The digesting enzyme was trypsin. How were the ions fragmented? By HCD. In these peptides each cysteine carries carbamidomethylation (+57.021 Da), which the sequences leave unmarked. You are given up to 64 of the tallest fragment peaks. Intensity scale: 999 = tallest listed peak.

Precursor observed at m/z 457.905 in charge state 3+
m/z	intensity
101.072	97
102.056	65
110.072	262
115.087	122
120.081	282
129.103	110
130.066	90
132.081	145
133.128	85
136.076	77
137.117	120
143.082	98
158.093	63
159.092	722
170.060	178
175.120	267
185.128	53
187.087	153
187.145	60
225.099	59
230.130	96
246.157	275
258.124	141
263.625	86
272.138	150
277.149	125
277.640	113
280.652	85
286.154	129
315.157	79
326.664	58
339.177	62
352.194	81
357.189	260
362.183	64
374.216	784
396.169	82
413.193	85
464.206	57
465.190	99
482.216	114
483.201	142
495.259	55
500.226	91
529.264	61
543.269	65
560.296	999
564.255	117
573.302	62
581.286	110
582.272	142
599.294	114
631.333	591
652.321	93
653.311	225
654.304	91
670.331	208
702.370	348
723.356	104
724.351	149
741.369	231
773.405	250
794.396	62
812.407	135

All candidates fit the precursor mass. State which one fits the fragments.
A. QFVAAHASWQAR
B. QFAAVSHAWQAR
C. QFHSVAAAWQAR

(C)

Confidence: almost certain, 99%
Peaks accounted for: a1 at 101.072, imm(H) at 110.072, internal AA-CO at 115.087, imm(F) at 120.081, internal AA at 143.082, y1-NH3 at 158.093, imm(W) at 159.092, y1 at 175.120, internal HS at 225.099, y2 at 246.157, b2-H2O at 258.124, y4-NH3²⁺ at 272.138, y4²⁺ at 280.652, b6-H2O²⁺ at 326.664, y3-NH3 at 357.189, b7-H2O²⁺ at 362.183, y3 at 374.216, b3-NH3 at 396.169, b3 at 413.193, b4-H2O at 482.216, b4-NH3 at 483.201, b4 at 500.226, y4-NH3 at 543.269, y4 at 560.296, b5-H2O at 581.286, b5-NH3 at 582.272, b5 at 599.294, y5 at 631.333, b6-H2O at 652.321, b6-NH3 at 653.311, b6 at 670.331, y6 at 702.370, b7-H2O at 723.356, b7 at 741.369, y7 at 773.405, b8-H2O at 794.396, b8 at 812.407